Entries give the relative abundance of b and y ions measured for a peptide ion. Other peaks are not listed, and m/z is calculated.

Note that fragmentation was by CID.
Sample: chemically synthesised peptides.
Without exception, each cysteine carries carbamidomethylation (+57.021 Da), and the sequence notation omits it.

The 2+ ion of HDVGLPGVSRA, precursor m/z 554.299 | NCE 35
[253.093,53] [b2+]
[293.669,1] [y6++]
[333.188,6] [y3+]
[350.211,2] [y7++]
[352.162,21] [b3+]
[378.722,20] [y8++]
[388.208,2] [b8++]
[409.183,9] [b4+]
[428.256,2] [y9++]
[431.725,4] [b9++]
[432.257,5] [y4+]
[489.278,16] [y5+]
[509.775,41] [b10++]
[522.267,80] [b5+]
[586.331,100] [y6+]
[676.341,2] [b7+]
[699.415,6] [y7+]
[756.436,52] [y8+]
[775.410,6] [b8+]
[855.505,63] [y9+]
[862.442,1] [b9+]
[970.532,21] [y10+]

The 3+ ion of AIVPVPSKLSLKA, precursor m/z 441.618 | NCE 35
[185.128,20] [b2+]
[284.197,14] [b3+]
[422.269,3] [y8++]
[520.329,100] [y10++]
[569.863,35] [y11++]
[843.530,4] [y8+]

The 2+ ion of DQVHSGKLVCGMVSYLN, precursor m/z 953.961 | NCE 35
[343.161,2] [b3+]
[409.208,1] [y3+]
[480.220,5] [b4+]
[496.240,6] [y4+]
[562.779,2] [b10++]
[567.252,5] [b5+]
[591.290,1] [b11++]
[595.309,5] [y5+]
[624.274,5] [b6+]
[642.328,2] [y11++]
[656.810,6] [b12++]
[670.839,3] [y12++]
[706.345,19] [b13++]
[714.355,2] [y13++]
[726.349,5] [y6+]
[749.861,15] [b14++]
[752.369,8] [b7+]
[782.884,13] [y14++]
[783.371,9] [y7+]
[831.392,47] [b15++]
[832.418,9] [y15++]
[865.453,12] [b8+]
[887.934,100] [b16++]
[896.448,27] [y16++]
[943.401,10] [y8+]
[964.521,28] [b9+]
[1042.470,5] [y9+]
[1124.552,14] [b10+]
[1155.554,3] [y10+]
[1181.573,7] [b11+]
[1283.649,3] [y11+]
[1312.614,15] [b12+]
[1340.670,6] [y12+]
[1411.682,28] [b13+]
[1427.702,8] [y13+]
[1498.714,7] [b14+]
[1564.761,3] [y14+]
[1661.777,1] [b15+]
[1663.829,1] [y15+]

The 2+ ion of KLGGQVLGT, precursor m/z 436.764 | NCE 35
[177.087,19] [y2+]
[242.186,7] [b2+]
[290.171,11] [y3+]
[377.235,4] [b8++]
[389.239,7] [y4+]
[484.288,11] [b5+]
[583.356,44] [b6+]
[631.341,7] [y7+]
[696.440,100] [b7+]
[753.462,26] [b8+]

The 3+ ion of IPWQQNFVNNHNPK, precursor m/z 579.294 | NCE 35
[211.144,3] [b2+]
[244.166,5] [y2+]
[358.208,8] [y3+]
[362.180,8] [y6++]
[411.714,8] [y7++]
[485.249,8] [y8++]
[495.267,8] [y4+]
[525.282,5] [b4+]
[542.270,55] [y9++]
[606.299,11] [y10++]
[609.310,8] [y5+]
[653.341,5] [b5+]
[670.329,16] [y11++]
[689.836,8] [b11++]
[723.353,29] [y6+]
[746.858,16] [b12++]
[763.368,100] [y12++]
[767.383,16] [b6+]
[795.384,5] [b13++]
[811.895,58] [y13++]
[822.422,8] [y7+]
[914.452,13] [b7+]

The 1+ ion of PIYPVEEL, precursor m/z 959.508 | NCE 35
[374.207,7] [b3+]
[390.187,4] [y3+]
[471.260,5] [b4+]
[489.255,7] [y4+]
[570.329,12] [b5+]
[586.308,100] [y5+]
[699.371,27] [b6+]
[749.372,64] [y6+]
[828.414,50] [b7+]

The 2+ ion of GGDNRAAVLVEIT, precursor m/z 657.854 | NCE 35
[233.150,3] [y2+]
[344.120,4] [b4+]
[362.192,10] [y3+]
[461.261,5] [y4+]
[477.262,8] [b10++]
[541.783,81] [b11++]
[543.319,2] [y10++]
[571.258,2] [b6+]
[574.345,10] [y5+]
[598.325,100] [b12++]
[629.344,1] [y12++]
[642.295,5] [b7+]
[673.413,2] [y6+]
[741.364,19] [b8+]
[854.448,16] [b9+]
[953.516,48] [b10+]
[1082.559,20] [b11+]

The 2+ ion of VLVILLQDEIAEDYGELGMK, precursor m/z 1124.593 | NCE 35
[335.175,10] [y3+]
[425.312,12] [b4+]
[448.259,17] [y4+]
[538.396,19] [b5+]
[556.750,8] [y10++]
[577.301,8] [y5+]
[613.292,4] [y11++]
[634.323,31] [y6+]
[651.480,27] [b6+]
[779.539,19] [b7+]
[797.386,38] [y7+]
[799.356,10] [y14++]
[855.898,10] [y15++]
[894.566,25] [b8+]
[912.413,69] [y8+]
[968.982,15] [y17++]
[1018.516,17] [y18++]
[1023.608,71] [b9+]
[1041.456,100] [y9+]
[1075.058,52] [y19++]
[1112.493,90] [y10+]
[1136.693,27] [b10+]
[1207.730,56] [b11+]
[1225.577,42] [y11+]
[1336.772,40] [b12+]
[1354.620,27] [y12+]
[1451.799,21] [b13+]
[1469.646,33] [y13+]
[1597.705,29] [y14+]
[1614.863,19] [b14+]
[1671.884,10] [b15+]
[1710.789,12] [y15+]
[1800.927,19] [b16+]
[1823.873,15] [y16+]
[1914.011,17] [b17+]
[1936.957,2] [y17+]

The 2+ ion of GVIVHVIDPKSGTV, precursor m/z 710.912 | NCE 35
[270.181,3] [b3+]
[369.250,2] [b4+]
[491.282,1] [y5+]
[506.309,12] [b5+]
[526.790,12] [y10++]
[573.338,2] [b11++]
[576.325,6] [y11++]
[588.335,100] [y6+]
[601.848,1] [b12++]
[605.377,32] [b6+]
[632.867,2] [y12++]
[652.372,3] [b13++]
[718.461,8] [b7+]
[816.446,18] [y8+]
[833.488,84] [b8+]
[915.515,13] [y9+]
[1052.573,12] [y10+]
[1058.636,3] [b10+]
[1151.642,1] [y11+]